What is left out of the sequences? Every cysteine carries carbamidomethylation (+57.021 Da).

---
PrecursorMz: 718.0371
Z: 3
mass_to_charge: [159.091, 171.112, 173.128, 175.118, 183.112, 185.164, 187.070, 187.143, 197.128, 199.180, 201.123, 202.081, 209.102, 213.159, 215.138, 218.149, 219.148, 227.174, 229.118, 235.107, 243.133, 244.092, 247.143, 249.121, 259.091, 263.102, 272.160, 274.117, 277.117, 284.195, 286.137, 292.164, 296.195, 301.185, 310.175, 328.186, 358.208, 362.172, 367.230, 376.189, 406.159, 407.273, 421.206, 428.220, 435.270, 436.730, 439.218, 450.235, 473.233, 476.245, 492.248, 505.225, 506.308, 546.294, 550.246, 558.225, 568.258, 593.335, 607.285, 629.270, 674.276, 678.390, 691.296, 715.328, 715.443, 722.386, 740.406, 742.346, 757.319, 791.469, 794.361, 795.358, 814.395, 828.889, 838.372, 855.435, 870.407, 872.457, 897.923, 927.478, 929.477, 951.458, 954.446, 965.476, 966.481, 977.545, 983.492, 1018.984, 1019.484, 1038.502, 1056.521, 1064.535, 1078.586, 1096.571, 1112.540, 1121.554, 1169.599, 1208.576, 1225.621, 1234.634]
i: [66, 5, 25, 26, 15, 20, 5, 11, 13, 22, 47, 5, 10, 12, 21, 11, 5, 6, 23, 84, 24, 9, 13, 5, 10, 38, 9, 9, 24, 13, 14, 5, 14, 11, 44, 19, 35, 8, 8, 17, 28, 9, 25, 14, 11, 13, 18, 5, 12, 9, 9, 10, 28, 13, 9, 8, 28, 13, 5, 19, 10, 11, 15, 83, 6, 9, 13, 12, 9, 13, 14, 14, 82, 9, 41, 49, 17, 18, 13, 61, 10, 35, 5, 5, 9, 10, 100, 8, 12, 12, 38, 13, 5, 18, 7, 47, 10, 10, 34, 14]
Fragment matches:
- 199.18: a2
- 227.17: b2
- 292.16: y2-18
- 310.18: y2
- 406.16: internal-FEE
- 407.27: a4
- 421.21: y3-18
- 428.22: b8^2+
- 435.27: b4
- 439.22: y3
- 492.25: b9^2+
- 505.23: internal-VFEE
- 506.31: b5
- 550.25: y4-18
- 568.26: y4
- 593.34: b6
- 715.33: y5
- 740.41: b7
- 814.40: y6
- 855.44: b8
- 927.48: y7
- 965.48: b9-18
- 983.49: b9
- 1038.50: y8-18
- 1056.52: y8
- 1096.57: b10
- 1169.60: y9
- 1225.62: b11
Putative peptide: ILAHASFDQLEIVFEEYK (confident, 99%)
Formula: C101H150N22O30 | Calculated monoisotopic mass: 2151.0888 Da | Precursor mass error: +0.3 ppm | Intensity explained: 40% | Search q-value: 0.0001 | Stretches of unproven order: A3-H4, Y17-K18

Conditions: Organisms in this study: Aedes aegypti and Dengue virus. Enzyme used for proteolysis: trypsin.